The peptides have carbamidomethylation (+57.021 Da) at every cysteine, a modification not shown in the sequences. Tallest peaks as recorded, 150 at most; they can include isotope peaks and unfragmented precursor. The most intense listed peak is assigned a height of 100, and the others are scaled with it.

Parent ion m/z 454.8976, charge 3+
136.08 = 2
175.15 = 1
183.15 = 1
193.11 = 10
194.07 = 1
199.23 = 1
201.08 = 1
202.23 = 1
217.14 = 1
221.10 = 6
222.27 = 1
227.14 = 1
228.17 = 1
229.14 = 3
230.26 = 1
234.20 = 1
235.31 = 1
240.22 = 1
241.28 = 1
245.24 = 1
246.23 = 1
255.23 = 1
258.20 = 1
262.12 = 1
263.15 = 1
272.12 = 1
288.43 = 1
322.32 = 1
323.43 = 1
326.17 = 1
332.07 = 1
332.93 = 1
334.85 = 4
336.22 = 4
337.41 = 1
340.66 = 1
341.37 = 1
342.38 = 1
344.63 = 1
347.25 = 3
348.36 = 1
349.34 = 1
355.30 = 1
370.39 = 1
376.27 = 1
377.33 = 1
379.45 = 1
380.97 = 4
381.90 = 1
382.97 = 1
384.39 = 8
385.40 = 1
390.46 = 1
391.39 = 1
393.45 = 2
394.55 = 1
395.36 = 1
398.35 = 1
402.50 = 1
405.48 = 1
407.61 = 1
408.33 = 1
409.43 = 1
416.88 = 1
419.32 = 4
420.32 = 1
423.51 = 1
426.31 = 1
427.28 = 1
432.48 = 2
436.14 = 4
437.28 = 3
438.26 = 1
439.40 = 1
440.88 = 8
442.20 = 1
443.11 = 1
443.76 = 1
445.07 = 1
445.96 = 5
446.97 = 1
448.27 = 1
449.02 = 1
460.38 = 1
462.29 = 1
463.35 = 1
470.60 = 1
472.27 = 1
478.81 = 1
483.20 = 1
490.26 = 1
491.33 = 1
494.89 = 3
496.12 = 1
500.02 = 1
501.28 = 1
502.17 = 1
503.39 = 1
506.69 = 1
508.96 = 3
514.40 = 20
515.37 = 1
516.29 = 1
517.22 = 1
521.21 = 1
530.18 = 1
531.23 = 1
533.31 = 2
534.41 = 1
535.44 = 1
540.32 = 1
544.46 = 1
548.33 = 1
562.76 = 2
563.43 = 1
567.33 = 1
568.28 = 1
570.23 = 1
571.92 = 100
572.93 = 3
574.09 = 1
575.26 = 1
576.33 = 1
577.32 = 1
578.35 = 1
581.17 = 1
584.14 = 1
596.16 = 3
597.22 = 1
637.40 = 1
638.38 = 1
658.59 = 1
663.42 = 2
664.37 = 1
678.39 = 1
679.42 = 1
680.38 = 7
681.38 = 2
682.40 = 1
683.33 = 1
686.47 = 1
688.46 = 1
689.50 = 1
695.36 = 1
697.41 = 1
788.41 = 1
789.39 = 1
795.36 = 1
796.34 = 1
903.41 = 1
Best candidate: GYDFLVHAIGDR
Estimated confidence: 99%
PTMs: none | Precursor mass error: -1.3 ppm | Bond coverage: 7 of 11 | Observed mass: 1361.671 Da
Ion assignments: 347.25: y3, 334.85: y6++, 384.39: y7++, 440.88: y8++, 571.92: y10++, 436.14: y11+++, 221.10: b2, 336.22: b3, 596.16: b5, 508.96: b9++, 193.11: a2, 514.40: y9++ or y5-NH3, 136.08: imm(Y), 597.22: b5 13C

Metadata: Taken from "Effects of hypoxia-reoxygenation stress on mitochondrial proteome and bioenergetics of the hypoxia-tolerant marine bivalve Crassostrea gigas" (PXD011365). The specimen is from Magallana gigas. Sample conditions: material: gill mitochondria; extract: phosphoprotein-enriched mitochondrial proteins. The protease here was trypsin. Low-resolution MS/MS; allow 0.5 m/z on fragment masses.